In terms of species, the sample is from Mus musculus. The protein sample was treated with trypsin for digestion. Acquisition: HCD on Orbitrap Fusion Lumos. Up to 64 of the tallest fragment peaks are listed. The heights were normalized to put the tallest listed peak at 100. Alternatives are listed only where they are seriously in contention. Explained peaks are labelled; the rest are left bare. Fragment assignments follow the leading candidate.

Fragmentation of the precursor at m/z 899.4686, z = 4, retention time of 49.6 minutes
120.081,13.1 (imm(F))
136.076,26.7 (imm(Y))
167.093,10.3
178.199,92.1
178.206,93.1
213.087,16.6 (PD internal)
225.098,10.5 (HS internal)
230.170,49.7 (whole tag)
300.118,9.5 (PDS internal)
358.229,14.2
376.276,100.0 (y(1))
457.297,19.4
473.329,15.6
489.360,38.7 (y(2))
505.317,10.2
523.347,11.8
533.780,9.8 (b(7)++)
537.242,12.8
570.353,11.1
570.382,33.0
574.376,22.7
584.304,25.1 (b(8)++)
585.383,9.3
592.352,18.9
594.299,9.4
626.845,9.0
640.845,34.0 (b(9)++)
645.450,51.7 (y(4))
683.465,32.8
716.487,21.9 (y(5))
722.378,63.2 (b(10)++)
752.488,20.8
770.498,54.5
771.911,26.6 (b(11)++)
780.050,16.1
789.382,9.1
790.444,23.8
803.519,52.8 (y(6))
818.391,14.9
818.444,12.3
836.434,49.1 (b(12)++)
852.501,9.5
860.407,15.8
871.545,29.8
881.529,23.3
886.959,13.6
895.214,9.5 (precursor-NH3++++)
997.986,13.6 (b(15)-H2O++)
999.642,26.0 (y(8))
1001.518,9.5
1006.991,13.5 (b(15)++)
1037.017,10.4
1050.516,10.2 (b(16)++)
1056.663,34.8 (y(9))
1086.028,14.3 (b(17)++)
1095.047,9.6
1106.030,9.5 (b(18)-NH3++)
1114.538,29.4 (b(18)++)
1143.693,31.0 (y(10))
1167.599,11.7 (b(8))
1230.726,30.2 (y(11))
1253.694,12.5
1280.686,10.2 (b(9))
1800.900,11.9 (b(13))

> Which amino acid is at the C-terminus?
It is lysine (K).

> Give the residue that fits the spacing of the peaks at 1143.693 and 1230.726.
The interval measures 87.033 and matches serine (S), residue mass 87.032.

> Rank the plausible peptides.
[+229.1629]-ADRPSFYTIYVEEPDSAGHSSGPVSAGVIK[+229.1629]
Match confidence: 0.99

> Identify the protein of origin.
Ectonucleotide pyrophosphatase/phosphodiesterase family member 3 (Enpp3, Q6DYE8), residues 311 to 340.

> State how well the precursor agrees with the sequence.
The deviation from the calculated m/z of 899.4675 is +1.3 ppm.

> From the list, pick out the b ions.
b7, b8, b9, b10, b11, b12, b13, b15, b16, b17 and b18.

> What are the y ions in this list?
y1, y2, y4, y5, y6, y8, y9, y10 and y11.